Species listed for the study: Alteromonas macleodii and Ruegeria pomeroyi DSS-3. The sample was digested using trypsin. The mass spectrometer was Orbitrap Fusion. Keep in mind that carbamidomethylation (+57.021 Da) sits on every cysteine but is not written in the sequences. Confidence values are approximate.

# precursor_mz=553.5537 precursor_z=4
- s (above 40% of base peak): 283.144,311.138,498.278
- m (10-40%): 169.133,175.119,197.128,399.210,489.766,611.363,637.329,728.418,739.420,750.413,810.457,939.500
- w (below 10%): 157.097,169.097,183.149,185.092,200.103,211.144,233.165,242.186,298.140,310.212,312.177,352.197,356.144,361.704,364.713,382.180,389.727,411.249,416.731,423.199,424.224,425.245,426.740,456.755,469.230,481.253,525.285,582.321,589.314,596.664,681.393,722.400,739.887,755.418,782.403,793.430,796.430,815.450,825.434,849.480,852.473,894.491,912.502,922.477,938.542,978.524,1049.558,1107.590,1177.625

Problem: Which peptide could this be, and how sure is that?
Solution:
1) YFLPVLKENPAEAQIVSHR 0.99

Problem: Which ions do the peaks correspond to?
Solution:
169.097 → internal PA
169.133 → internal PV-CO
175.119 → y1
183.149 → internal LP-CO
197.128 → internal PV
200.103 → internal AQ
211.144 → internal LP
242.186 → internal LK
283.144 → a2
298.140 → internal PAE
310.212 → internal LPV
311.138 → b2
312.177 → y2
361.704 → y6-NH3++
382.180 → y3-NH3
399.210 → y3
424.224 → b3
481.253 → y4-NH3
498.278 → y4
596.664 → y16+++
611.363 → y5
681.393 → internal PVLKEN
722.400 → y6-NH3
739.420 → y6
739.887 → y13++
793.430 → y7-NH3
796.430 → y14++
810.457 → y7
894.491 → y16++
922.477 → y8-NH3
939.500 → y8
1107.590 → y10

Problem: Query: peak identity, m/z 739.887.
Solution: m/z 739.887 is y13++: the last 13 residues (KENPAEAQIVSHR), charge 2+.